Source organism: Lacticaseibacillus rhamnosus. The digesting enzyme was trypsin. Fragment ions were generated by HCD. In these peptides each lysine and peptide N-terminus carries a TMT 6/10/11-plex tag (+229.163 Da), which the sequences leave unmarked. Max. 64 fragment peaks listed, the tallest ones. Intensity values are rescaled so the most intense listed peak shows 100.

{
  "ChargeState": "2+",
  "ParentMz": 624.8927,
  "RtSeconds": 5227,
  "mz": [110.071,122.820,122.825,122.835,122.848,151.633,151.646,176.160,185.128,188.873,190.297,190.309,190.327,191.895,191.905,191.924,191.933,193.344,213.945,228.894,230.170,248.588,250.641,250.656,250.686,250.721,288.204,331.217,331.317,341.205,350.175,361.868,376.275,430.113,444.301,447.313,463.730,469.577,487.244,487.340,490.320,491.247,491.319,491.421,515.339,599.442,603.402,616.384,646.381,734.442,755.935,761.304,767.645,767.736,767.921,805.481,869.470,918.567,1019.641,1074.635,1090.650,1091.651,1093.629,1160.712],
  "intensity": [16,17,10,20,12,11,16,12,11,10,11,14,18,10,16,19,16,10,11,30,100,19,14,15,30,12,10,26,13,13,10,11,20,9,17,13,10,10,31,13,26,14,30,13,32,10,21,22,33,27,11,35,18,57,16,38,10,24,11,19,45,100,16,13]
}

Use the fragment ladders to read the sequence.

The precursor m/z of 624.8927 at charge 2+ translates to a neutral mass of 1247.771 Da.

y series (read from the C-terminus; start 19.018, water plus a proton):
y1 376.275: +357.257 = K(+229.16)
y2 490.320: +114.045 = N
y3 603.402: +113.082 = L/I
y4 734.442: +131.040 = M
y5 805.481: +71.039 = A
y6 918.567: +113.086 = L/I
Between the last y ion and the whole peptide (MH+): 330.21 = T with the terminal +229.16

In the b series, reading runs from the N-terminus and begins at a proton (1.007):
b1 331.217: +330.210 = T with the terminal +229.16
b2 444.301: +113.084 = L/I
b3 515.339: +71.038 = A
b4 646.381: +131.042 = M
Subtracting water and the last b ion from MH+: 584.39 = residues not identified by this step

Match: TIAMINK, calculated mass 1247.768 Da. These steps cannot tell L from I.

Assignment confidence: 99%
Fragment matches: intact tag at 230.170; y_5 at 805.481; b_4 at 646.381; b_3 at 515.339; y_4 at 734.442; b_1 at 331.217; y_2 at 490.320; y_6 at 918.567; precursor-NH3(2+) at 616.384; y_3 at 603.402; y_1 at 376.275; b_2 at 444.301; a_3 at 487.340